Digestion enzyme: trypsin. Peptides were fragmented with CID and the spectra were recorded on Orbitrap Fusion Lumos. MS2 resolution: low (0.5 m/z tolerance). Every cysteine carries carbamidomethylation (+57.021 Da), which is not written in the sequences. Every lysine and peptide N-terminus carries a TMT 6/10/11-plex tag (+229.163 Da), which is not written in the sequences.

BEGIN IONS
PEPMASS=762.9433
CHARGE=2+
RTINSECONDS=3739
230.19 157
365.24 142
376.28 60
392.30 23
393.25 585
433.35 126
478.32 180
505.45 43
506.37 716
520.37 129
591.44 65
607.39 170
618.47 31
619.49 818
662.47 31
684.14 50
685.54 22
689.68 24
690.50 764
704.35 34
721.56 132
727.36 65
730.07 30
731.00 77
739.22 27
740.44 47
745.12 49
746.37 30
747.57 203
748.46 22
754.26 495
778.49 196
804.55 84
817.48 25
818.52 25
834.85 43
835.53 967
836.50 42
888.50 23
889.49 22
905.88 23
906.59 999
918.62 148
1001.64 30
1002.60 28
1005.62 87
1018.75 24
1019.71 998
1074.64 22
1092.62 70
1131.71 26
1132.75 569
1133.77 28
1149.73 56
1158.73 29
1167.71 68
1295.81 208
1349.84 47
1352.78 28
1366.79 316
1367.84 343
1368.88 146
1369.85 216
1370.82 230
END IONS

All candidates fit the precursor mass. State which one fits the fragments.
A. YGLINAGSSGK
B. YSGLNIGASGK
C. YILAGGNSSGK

Candidate C: YILAGGNSSGK. The b and y ions that match come to 10 for A, 9 for B and 20 for C.

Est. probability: 99%
Annotation:
365.24 a1
376.28 y1
393.25 b1
433.35 y2
478.32 a2
506.37 b2
520.37 y3
591.44 a3
607.39 y4
619.49 b3
662.47 a4
690.50 b4
721.56 y5
747.57 b5
748.46 b5 iso1
754.26 p-H2O^2
778.49 y6
804.55 b6
817.48 y7-H2O
818.52 y7-NH3
835.53 y7
836.50 y7 iso1
888.50 y8-H2O
906.59 y8
918.62 b7
1001.64 y9-H2O
1005.62 b8
1019.71 y9
1074.64 b9-H2O
1092.62 b9
1131.71 b10-H2O
1132.75 y10
1133.77 y10 iso1
1149.73 b10